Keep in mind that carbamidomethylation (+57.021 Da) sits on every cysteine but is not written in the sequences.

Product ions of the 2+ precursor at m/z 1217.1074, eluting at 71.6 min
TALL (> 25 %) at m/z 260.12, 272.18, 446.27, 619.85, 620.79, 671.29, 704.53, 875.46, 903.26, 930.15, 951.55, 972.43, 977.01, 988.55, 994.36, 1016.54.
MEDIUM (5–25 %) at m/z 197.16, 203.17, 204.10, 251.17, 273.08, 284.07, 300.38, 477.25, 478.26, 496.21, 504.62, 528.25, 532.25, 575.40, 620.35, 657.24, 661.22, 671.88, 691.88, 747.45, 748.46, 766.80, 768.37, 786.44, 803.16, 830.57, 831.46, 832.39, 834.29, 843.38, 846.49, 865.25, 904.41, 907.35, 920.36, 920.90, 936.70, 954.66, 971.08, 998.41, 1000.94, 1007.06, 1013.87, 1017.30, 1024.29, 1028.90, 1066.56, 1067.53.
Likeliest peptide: TTVTEPHHIWPTLTDEEWIK
Probability correct: 99%
Modifications: none | Molecular formula: C112H165N27O34 | Share of listed intensity explained: 38% | Bond coverage: 9 of 19 | Taxon: Mus musculus | Order taken from the database: T4-E5, P6-I9, W10-L13, T14-D15, I19-K20
Identified fragments: 1016.54 -> b_9; 903.26 -> b_8 or y_14(2+); 951.55 -> y_15(2+); 446.27 -> y_3; 260.12 -> y_2; 988.55 -> a_9; 930.15 -> b_16(2+); 875.46 -> a_8; 704.53 -> y_5; 284.07 -> b_3-18; 1066.56 -> y_17(2+); 575.40 -> y_4; 532.25 -> b_5; 998.41 -> b_9-18; 920.36 -> y_7; 203.17 -> b_2

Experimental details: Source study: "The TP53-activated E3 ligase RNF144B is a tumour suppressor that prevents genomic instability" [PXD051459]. This one is from Mus musculus. Sample conditions: material: oncogene-expressing (E1A, HRas G12V) mouse embryonic fibroblasts; genotype: Rnf144b knockdown (shRNA); medium: DMEM with 10% FBS. Proteolysis: trypsin. The instrument in this experiment was Orbitrap Eclipse; ions were fragmented by HCD. Fragment m/z values are accurate only to about 0.5.